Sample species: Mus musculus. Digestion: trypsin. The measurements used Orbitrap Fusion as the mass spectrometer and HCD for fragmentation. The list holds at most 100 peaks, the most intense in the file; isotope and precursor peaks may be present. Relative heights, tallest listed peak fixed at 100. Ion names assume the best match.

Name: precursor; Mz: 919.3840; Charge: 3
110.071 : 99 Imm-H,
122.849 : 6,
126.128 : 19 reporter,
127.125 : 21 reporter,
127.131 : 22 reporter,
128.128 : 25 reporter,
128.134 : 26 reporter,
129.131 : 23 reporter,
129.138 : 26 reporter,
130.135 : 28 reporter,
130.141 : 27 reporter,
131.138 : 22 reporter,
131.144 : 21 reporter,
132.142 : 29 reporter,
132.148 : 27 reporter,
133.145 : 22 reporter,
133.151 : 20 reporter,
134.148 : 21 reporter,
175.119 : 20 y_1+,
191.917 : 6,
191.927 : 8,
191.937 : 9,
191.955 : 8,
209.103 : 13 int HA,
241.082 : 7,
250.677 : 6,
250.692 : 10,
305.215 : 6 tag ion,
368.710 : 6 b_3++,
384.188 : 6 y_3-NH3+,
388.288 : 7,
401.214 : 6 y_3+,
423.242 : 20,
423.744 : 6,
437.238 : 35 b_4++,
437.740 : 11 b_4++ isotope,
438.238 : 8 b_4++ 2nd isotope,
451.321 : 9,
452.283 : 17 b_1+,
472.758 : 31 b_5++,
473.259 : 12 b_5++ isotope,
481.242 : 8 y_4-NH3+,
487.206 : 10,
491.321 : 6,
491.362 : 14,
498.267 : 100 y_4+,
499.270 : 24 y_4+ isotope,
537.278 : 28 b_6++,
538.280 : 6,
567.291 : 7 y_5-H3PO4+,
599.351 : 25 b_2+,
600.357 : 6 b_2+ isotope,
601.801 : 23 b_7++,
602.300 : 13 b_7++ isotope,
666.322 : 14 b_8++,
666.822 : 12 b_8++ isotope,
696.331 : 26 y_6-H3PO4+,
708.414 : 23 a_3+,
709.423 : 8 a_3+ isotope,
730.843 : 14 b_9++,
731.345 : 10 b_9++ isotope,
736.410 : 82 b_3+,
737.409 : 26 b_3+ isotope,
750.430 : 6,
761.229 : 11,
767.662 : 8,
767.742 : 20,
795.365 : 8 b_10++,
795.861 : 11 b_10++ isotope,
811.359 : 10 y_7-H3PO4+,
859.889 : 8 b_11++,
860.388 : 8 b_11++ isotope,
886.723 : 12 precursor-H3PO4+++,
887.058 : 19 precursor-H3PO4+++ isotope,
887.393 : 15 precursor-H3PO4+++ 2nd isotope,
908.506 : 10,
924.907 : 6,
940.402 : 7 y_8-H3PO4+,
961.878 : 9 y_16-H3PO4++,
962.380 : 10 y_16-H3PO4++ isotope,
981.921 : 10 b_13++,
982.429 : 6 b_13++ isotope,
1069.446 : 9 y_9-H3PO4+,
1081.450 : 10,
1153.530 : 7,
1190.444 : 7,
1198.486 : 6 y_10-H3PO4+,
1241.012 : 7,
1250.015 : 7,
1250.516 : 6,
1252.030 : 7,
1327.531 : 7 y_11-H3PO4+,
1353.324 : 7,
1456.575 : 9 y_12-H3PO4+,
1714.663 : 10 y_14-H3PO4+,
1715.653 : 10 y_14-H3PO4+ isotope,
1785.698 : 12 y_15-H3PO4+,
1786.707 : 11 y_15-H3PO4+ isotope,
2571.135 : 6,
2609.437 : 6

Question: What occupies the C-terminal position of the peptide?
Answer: Arginine, written R.

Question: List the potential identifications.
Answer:
1. [TMTpro]-FFHHAEEEEEEEDES[Phospho]PPER 99%

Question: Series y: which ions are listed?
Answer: y1, y3 and y4.